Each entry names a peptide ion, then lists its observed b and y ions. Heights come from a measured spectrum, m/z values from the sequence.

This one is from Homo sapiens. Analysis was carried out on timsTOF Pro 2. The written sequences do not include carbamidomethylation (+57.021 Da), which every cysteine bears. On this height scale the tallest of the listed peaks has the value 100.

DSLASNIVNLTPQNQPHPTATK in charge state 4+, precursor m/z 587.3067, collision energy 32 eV
319.198=26 = y3;387.187=28 = b4;
474.219=20 = b5;497.259=32 = y9++;
517.298=21 = y5;561.289=15 = y10++;
588.262=23 = b6;609.815=72 = y11++;
654.357=46 = y6;660.339=100 = y12++;
701.346=32 = b7;716.881=44 = y13++;
751.410=23 = y7;800.415=39 = b8;
823.436=45 = y15++;879.468=15 = y8;
993.511=18 = y9;1027.542=20 = b10;
1121.570=23 = y10;1218.623=26 = y11

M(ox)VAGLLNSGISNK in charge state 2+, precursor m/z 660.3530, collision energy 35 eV
318.148=100 = b3;348.188=25 = y3;
375.170=57 = b4;518.293=26 = y5;
605.325=92 = y6;719.368=59 = y7;
832.452=28 = y8;1002.558=36 = y10;
1073.595=32 = y11

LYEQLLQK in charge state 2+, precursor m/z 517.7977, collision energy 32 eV
275.171=35 = y2;277.155=34 = b2;
388.255=44 = y3;629.398=23 = y5;
758.441=100 = y6;921.504=23 = y7

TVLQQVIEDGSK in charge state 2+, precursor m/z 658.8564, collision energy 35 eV
291.166=23 = y3;314.207=61 = b3;
406.193=25 = y4;442.266=34 = b4;
535.236=6 = y5;570.325=44 = b5;
648.320=88 = y6;669.393=24 = b6;
747.388=100 = y7;782.477=21 = b7;
875.447=69 = y8;911.520=22 = b8;
1003.505=40 = y9;1116.589=17 = y10

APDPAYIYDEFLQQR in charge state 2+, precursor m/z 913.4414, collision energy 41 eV
284.124=65 = b3;303.178=90 = y2;
381.177=76 = b4;615.277=46 = b6;
691.389=67 = y5;728.361=100 = b7;
820.431=49 = y6;935.458=41 = y7;
1098.521=52 = y8;1211.605=24 = y9